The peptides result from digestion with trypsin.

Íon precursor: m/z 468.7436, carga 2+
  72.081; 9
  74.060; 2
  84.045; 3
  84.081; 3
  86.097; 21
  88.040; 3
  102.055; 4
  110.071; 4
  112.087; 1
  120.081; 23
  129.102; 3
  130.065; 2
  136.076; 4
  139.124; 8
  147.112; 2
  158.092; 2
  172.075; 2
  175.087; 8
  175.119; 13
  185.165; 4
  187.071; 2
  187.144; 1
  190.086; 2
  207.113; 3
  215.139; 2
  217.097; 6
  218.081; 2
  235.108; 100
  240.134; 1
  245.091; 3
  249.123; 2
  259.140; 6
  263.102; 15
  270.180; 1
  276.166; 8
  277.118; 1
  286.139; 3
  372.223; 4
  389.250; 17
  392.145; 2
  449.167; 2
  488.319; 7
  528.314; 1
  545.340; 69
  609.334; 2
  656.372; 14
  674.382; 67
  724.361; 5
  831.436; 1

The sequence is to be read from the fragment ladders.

Precursor (2+) at m/z 468.7436: neutral mass 935.473 Da.

The y ladder begins at 19.018 (water plus a proton) and is read from the C-terminus:
y1 175.119: +156.101 = R
y2 276.166: +101.047 = T
y3 389.250: +113.084 = L/I
y4 488.319: +99.069 = V
y5 545.340: +57.021 = G
y6 674.382: +129.042 = E
Between the last y ion and the whole peptide (MH+): 262.10 = a gap that may be D + F, or M + M (this step gives no order)

b series (read from the N-terminus; start 1.007, a proton):
b2 263.102: +262.095 = a gap that may be D + F, or M + M (this step gives no order)
b3 392.145: +129.043 = E
b4 449.167: +57.022 = G

Putting the steps together: (262.095 Da)EGVLTR. This is not a full sequence. L = Leu or Ile.

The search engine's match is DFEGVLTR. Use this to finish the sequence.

262.095 = DF (calculated 262.095)
Total: 935.471 Da calculated, 935.473 Da from the precursor.

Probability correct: 99%
Ions assigned:
mz,ion
175.119,y1
276.166,y2
389.250,y3
488.319,y4
545.340,y5
674.382,y6
263.102,b2
392.145,b3
449.167,b4
158.092,y1-NH3
259.140,y2-NH3
372.223,y3-NH3
528.314,y5-NH3
656.372,y6-H2O
245.091,b2-H2O
88.040,a1
235.108,a2
187.071,int EG
187.144,int LT-CO
215.139,int LT
249.123,int FE-CO
270.180,int GVL
277.118,int FE
286.139,int EGV
72.081,Imm-V
74.060,Imm-T
84.045,Imm-E-H2O
86.097,Imm-L/I
102.055,Imm-E
112.087,Imm-R-NH3
120.081,Imm-F